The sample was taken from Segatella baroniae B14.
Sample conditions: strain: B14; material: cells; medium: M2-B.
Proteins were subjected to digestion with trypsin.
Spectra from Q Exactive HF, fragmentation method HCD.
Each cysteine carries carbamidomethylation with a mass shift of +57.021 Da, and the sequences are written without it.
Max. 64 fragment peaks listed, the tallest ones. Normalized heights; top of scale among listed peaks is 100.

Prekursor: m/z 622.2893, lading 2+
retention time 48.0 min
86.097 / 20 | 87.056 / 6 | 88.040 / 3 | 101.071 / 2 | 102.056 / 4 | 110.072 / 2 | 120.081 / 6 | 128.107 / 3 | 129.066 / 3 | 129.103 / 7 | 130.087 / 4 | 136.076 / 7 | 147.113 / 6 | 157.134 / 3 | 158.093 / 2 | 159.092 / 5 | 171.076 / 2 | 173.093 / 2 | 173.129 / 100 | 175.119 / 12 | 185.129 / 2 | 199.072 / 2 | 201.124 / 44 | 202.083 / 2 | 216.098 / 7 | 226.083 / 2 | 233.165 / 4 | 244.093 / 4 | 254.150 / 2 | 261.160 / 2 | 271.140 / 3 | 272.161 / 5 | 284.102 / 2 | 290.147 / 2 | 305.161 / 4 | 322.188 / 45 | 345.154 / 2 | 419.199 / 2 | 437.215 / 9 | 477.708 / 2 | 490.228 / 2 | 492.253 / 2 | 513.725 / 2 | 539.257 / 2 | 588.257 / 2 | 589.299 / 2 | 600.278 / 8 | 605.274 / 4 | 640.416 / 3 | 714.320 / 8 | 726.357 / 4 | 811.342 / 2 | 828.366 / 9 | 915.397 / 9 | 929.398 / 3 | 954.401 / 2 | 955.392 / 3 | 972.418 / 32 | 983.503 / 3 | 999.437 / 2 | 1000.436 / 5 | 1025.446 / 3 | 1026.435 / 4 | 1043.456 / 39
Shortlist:
* SLAGSNNYDFR - 0.99
Modified residues: none
Elemental formula: C53H78N16O19
Calculated monoisotopic mass: 1242.5629 Da
Precursor mass error: +0.9 ppm
Species: Segatella baroniae
Measured neutral mass: 1242.564 Da
What each peak is:
86.097: imm. L/I
87.056: imm. N
88.040: imm. D
101.071: int AG-CO
120.081: imm. F
129.066: int AG
136.076: imm. Y
157.134: int LA-CO
158.093: y1-NH3
173.129: a2
175.119: y1
185.129: int LA
201.124: b2
202.083: int SN
216.098: int AGS
254.150: b3-H2O
272.161: b3
305.161: y2-NH3
322.188: y2
437.215: y3
477.708: y8-H2O^2
600.278: y4
714.320: y5
811.342: y6-NH3
828.366: y6
915.397: y7
954.401: y8-H2O
955.392: y8-NH3
972.418: y8
1025.446: y9-H2O
1026.435: y9-NH3
1043.456: y9